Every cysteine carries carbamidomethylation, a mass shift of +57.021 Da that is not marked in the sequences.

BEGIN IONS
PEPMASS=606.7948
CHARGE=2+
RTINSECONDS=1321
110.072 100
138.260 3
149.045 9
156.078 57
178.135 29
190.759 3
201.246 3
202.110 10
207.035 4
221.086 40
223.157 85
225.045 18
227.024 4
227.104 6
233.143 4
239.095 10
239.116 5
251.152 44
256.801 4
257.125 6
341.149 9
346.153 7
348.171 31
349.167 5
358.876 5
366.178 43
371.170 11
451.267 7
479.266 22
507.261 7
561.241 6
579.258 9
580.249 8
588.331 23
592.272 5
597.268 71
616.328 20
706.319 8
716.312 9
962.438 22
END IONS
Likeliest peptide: HIDIHPENTH
Estimated probability: 0.99
Close rivals: none
Modifications: none | Elemental formula: C52H77N17O17 | Calculated monoisotopic mass: 1211.5683 Da | Mass error: +5.5 ppm | Bond coverage: 7 of 9 | Species: Homo sapiens | Precursor neutral mass: 1211.575 Da | Residues whose order the peaks leave open: H1-I2, P6-E7
Marked peaks: imm H = 110.072; a2 = 223.157; y5 = 597.268; y1 = 156.078; b2 = 251.152; b3 = 366.178; b3-H2O = 348.171; a5 = 588.331; b4 = 479.266; y8 = 962.438; b5 = 616.328; y3 = 371.170; y6-H2O = 716.312; y5-H2O = 579.258; internal PEN = 341.149; a4 = 451.267; internal PE = 227.104; y2 = 257.125; y2-H2O = 239.116; b2-H2O = 233.143

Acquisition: The specimen is from Homo sapiens. Dissociation method: HCD.